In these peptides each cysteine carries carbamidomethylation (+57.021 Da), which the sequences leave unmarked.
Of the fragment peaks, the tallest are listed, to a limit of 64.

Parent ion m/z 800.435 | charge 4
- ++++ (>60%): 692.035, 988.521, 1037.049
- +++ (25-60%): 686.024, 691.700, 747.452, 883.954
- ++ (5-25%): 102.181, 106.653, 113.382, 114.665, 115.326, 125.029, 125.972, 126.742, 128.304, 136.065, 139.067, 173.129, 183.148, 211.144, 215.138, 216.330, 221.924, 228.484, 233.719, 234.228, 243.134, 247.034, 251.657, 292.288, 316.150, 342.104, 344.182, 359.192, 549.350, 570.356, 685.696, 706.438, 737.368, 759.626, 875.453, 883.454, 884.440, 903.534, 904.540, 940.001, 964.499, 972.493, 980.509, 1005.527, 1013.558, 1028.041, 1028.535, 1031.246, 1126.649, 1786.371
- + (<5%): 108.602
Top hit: LETLLQSIDLPPLNSANNAQYFLRKPDK, 0.90
Mods: none | Theoretical neutral mass: 3197.7085 Da | Explained intensity: 52% | Bonds covered: 11 of 27 | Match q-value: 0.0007 | Residues the ladder does not order: L1-E2, Q6-D9, N14-Y21, F22-L23, R24-K25, P26-K28
Fragment matches: 359.192 y3 +PDK, 215.138 y5+++ +RK, 903.534 y7 +FL, 883.454 y15++, 940.001 y16++ +L, 988.521 y17++ +P, 1037.049 y18++ +P, 691.700 y18+++, 243.134 b2 +LE, 344.182 b3 +T, 570.356 b5 +LL, 1013.558 b9, 1126.649 b10 +L, 1028.041 y18-H2O++, 1028.535 y18-NH3++, 316.150 internal-SID, 692.035 y18+++ M+1, 904.540 y7 M+1

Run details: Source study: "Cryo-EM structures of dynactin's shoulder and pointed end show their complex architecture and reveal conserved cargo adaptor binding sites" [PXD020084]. Organism: Homo sapiens. Cleaved with trypsin. Data were collected on Orbitrap Fusion Lumos.